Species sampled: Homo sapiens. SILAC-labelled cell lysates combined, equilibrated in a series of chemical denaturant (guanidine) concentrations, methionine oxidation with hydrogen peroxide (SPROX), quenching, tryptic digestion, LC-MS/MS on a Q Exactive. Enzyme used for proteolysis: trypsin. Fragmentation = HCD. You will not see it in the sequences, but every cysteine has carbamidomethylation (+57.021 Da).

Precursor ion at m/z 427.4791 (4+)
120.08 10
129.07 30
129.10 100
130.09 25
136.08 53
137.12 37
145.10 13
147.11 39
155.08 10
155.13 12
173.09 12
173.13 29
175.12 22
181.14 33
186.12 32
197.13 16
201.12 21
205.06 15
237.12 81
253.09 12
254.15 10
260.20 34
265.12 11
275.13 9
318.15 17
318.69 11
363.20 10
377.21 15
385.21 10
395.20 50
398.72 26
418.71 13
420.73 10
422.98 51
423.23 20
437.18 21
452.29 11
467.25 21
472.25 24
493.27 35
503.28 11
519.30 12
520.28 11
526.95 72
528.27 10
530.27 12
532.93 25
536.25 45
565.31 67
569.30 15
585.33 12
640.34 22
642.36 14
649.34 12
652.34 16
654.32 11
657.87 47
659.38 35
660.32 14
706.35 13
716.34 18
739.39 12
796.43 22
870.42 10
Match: GATYGKPVHHGVN[+0.9840]QLK (0.60); or GATYGKPVHHGVNQ[+0.9840]LK (0.40)
From protein: Large ribosomal subunit protein eL15 (RPL15, P61313)
Annotated peaks for the leading candidate: 129.07 [b2]; 129.10 [y1-H2O]; 130.09 [y1-NH3]; 136.08 [Imm-Y]; 145.10 [internal AT-CO]; 147.11 [y1]; 155.08 [internal AT-H2O]; 173.09 [internal AT]; 186.12 [internal GK]; 197.13 [internal PV]; 237.12 [internal TY-CO]; 260.20 [y2]; 265.12 [internal TY]; 275.13 [internal HH]; 377.21 [y10+++]; 398.72 [y7++]; 422.98 [parent-H2O++++]; 423.23 [parent-NH3++++]; 467.25 [y8++]; 493.27 [y13+++]; 503.28 [y4]; 526.95 [y14+++]; 565.31 [y10++]; 585.33 [y5-NH3]; 657.87 [y12++]; 659.38 [y6]; 739.39 [y13++]; 796.43 [y7]